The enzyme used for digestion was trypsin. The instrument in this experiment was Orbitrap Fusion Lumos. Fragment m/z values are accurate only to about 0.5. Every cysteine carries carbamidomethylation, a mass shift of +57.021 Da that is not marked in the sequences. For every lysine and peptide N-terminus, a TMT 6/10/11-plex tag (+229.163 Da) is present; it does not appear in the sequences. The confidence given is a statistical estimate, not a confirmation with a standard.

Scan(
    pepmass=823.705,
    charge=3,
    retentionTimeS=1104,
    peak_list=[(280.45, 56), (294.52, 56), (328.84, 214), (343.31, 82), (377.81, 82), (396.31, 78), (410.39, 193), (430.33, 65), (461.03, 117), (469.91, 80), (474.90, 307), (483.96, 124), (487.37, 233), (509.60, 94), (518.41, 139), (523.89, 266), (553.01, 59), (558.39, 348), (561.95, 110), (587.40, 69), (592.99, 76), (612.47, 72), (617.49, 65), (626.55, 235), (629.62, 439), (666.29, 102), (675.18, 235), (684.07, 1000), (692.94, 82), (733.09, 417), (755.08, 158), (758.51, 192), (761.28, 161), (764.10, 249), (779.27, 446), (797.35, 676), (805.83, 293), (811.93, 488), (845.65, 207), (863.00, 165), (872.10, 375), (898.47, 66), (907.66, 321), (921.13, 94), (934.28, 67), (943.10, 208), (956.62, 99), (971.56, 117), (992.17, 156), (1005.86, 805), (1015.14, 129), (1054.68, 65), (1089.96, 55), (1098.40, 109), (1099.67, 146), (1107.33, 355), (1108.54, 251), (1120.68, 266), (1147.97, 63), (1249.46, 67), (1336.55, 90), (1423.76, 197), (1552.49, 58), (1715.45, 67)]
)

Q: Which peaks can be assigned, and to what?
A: 684.07 is b8-H3PO4++; 1005.86 is y10; 629.62 is y7; 733.09 is b8++; 872.10 is b11-H3PO4++; 558.39 is y6; 907.66 is b12-H3PO4++; 474.90 is b4-H3PO4++; 1120.68 is y11; 523.89 is b4++; 764.10 is b9-H3PO4++; 626.55 is b7-H3PO4++; 487.37 is y5; 328.84 is b2-H3PO4++; 943.10 is b13-H3PO4++; 845.65 is y9; 1423.76 is y14; 410.39 is b3-H3PO4++; 758.51 is y8; 992.17 is b13++; 518.41 is b5-H3PO4++; 1015.14 is b15-H3PO4++; 971.56 is b14-H3PO4++; 561.95 is b6-H3PO4++; 956.62 is b12++; 921.13 is b11++; 1336.55 is y13; 377.81 is b2++; 343.31 is y3; 612.47 is y7-NH3; 587.40 is b1; 1249.46 is y12; 430.33 is y4; 294.52 is b1++

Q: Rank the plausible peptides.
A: KS(+79.97)YESSEDCSEAAGSPAR
Assignment confidence: near certain